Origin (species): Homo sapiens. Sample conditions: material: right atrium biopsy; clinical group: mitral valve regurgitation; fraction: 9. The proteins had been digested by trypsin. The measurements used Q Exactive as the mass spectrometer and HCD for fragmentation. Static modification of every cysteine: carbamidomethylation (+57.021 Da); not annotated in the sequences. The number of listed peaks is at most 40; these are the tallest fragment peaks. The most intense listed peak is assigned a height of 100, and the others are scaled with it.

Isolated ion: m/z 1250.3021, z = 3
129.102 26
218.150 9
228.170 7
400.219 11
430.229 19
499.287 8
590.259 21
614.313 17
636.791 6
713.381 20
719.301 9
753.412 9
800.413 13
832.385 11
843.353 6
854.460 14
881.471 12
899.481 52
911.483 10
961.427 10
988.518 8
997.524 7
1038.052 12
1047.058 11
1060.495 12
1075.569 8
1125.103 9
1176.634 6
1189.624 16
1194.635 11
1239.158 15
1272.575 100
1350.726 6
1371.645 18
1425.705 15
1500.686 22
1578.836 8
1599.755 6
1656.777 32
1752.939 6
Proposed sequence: VKGDVDVSVPKLEGDLTGPSVGVEVPDVELECPDAK
Confidence in the match: secure, 99%
Modified residues: only the fixed ones; Elemental formula: C162H266N40O59S; Theoretical neutral mass: 3747.8765 Da; Error: +2.1 ppm; Matched intensity: 89%; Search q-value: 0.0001; From protein: Neuroblast differentiation-associated protein AHNAK (AHNAK, Q09666); Residues: 1936-1971; Protein's organism: Homo sapiens
Annotation:
m/z 218.150: y2
m/z 430.229: y4
m/z 590.259: y5
m/z 719.301: y6
m/z 832.385: y7
m/z 961.427: y8
m/z 1060.495: y9
m/z 1272.575: y11
m/z 636.791: y11^2
m/z 1371.645: y12
m/z 1500.686: y13
m/z 1599.755: y14
m/z 1656.777: y15
m/z 1425.705: y27^2
m/z 228.170: b2
m/z 400.219: b4
m/z 499.287: b5
m/z 614.313: b6
m/z 713.381: b7
m/z 800.413: b8
m/z 899.481: b9
m/z 1752.939: b17
m/z 997.524: b20^2
m/z 1047.058: b21^2
m/z 1075.569: b22^2
m/z 1125.103: b23^2
m/z 1189.624: b24^2
m/z 1239.158: b25^2
m/z 129.102: y1-18
m/z 881.471: b9-18
m/z 988.518: b20-18^2
m/z 1038.052: b21-18^2